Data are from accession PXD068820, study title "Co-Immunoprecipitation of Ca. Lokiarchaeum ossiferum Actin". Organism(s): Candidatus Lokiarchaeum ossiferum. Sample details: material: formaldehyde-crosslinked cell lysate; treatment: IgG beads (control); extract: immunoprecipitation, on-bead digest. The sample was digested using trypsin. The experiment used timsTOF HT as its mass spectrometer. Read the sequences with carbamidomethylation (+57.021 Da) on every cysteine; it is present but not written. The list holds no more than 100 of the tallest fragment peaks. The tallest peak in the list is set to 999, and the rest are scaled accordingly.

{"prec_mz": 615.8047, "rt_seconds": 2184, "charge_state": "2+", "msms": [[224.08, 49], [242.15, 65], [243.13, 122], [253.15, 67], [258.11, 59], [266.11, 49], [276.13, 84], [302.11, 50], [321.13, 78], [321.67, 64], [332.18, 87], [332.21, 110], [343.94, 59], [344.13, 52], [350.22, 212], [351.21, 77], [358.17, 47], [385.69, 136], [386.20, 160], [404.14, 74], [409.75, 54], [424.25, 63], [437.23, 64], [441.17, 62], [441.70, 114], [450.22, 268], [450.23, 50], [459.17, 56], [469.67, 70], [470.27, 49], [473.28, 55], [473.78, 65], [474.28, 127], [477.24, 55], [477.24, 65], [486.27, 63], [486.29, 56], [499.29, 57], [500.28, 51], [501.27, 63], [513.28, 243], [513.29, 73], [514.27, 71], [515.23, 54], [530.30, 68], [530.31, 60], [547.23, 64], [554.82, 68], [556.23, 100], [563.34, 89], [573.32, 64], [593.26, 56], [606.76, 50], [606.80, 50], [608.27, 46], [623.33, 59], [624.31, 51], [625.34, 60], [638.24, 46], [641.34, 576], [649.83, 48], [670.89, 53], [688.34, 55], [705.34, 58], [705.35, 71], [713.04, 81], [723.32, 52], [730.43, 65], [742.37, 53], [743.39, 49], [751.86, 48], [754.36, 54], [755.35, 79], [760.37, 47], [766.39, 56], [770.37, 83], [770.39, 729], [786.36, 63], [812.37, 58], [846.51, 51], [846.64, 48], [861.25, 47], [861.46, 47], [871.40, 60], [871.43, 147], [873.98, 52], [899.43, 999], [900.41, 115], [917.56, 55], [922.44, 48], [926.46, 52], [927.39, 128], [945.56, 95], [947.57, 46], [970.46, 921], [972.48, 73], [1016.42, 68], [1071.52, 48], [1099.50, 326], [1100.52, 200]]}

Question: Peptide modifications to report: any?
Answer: No reportable modification.

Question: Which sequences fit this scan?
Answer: HLVYQEEAEL, 0.99

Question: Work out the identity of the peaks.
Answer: y_2-H2O (243.13), int QE (258.11), y_3 (332.18), b_3-H2O (332.21), b_3 (350.22), b_6 2+ (385.69), b_7-NH3 2+ (441.70), b_7 2+ (450.22), int EEAE (459.17), b_4 (513.28), precursor-H2O 2+ (606.80), b_5-H2O (623.33), b_5-NH3 (624.31), b_5 (641.34), b_6 (770.39), a_7 (871.43), b_7 (899.43), b_8 (970.46), b_9 (1099.50)

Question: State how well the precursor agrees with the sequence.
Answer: theoretical_mz=615.8037; error=+1.6 ppm.